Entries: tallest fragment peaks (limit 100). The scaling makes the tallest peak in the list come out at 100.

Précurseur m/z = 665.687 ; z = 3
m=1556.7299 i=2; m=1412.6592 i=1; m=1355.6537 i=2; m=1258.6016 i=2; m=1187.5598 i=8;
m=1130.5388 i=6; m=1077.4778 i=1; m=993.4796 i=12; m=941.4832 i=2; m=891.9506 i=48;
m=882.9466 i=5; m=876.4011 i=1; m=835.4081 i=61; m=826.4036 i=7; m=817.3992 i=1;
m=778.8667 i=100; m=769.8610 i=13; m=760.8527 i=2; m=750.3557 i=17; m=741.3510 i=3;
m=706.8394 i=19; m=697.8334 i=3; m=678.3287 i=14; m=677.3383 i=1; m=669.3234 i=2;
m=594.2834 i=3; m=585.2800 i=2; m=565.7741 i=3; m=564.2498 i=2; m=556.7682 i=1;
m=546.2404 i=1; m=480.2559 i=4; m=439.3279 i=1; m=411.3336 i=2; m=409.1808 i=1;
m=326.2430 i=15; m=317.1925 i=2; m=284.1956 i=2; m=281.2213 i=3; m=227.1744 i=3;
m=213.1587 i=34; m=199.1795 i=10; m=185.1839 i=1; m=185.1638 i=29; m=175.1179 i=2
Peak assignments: {"y1": 175.1179, "a2": 185.1638, "internal II-CO": 199.1795, "b2": 213.1587, "internal II": 227.1744, "internal IIG": 284.1956, "y3": 317.1925, "b3": 326.2430, "a4": 411.3336, "b4": 439.3279, "y4": 480.2559, "y9-H2O++": 556.7682, "y9++": 565.7741, "y10-H2O++": 585.2800, "y10++": 594.2834, "y12-H2O++": 669.3234, "y12++": 678.3287, "y13-H2O++": 697.8334, "y13++": 706.8394, "y14-H2O++": 741.3510, "y14++": 750.3557, "y15-H2O++": 769.8610, "y15++": 778.8667, "y16-H2O++": 826.4036, "y16++": 835.4081, "y17-H2O++": 882.9466, "y17++": 891.9506, "y18++": 941.4832, "y8": 993.4796, "y9": 1130.5388, "y10": 1187.5598, "y11": 1258.6016, "y12": 1355.6537, "y13": 1412.6592, "y15": 1556.7299}
First choice: LVIIGSGPAGHTC[Nethylmaleimide]AIYAAR
Confidence in the match: very high, 99%
Elemental formula: C89H143N25O25S | Cleavages seen: 14 of 18

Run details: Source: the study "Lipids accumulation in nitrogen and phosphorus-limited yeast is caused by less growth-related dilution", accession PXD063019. The study's record names Yarrowia lipolytica and Rhodotorula toruloides. Sample details: strain: IFO0880; material: cells; method: label-free data-dependent acquisition, Orbitrap Fusion Lumos. Digestion enzyme: trypsin. Precursor fragmentation: HCD.